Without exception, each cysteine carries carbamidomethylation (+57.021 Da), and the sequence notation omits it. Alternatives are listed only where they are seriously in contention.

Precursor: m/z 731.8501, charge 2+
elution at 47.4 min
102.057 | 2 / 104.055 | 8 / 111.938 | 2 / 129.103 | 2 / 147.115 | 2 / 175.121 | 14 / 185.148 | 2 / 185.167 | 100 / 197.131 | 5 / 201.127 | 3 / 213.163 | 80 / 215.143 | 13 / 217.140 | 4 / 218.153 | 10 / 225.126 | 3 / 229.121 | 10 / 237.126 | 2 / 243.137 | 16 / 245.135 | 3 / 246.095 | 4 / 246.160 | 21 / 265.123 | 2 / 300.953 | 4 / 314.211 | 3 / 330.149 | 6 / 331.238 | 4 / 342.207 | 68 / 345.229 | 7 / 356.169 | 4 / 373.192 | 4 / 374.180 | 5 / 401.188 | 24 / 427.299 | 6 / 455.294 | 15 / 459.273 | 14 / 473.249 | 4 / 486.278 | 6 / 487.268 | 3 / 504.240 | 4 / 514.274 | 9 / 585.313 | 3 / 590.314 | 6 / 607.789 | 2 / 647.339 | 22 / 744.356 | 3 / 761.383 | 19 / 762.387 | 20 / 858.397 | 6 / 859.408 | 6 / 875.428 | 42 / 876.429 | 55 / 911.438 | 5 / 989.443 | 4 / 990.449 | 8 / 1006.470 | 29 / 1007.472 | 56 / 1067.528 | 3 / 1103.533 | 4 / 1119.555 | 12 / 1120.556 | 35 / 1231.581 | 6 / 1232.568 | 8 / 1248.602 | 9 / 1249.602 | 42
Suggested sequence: YTMGVWTGYEQK
Assignment confidence: fairly confident
Molecular formula: C67H95N15O20S; Mass error: +17.6 ppm; Bonds covered: 4 of 11; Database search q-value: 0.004; Observed mass: 1461.686 Da
Assigned peaks: 104.055: immonium M, 129.103: y1-H2O, 147.115: y1, 237.126: a2, 265.123: b2, 911.438: y7, 1067.528: y9

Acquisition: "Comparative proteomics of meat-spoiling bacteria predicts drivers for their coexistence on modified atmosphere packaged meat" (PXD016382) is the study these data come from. Conditions of this sample: material: bacterial cells; medium: meat simulation medium; time: exponential growth phase. The sample was digested using trypsin. Measured on Q Exactive HF-X (HCD).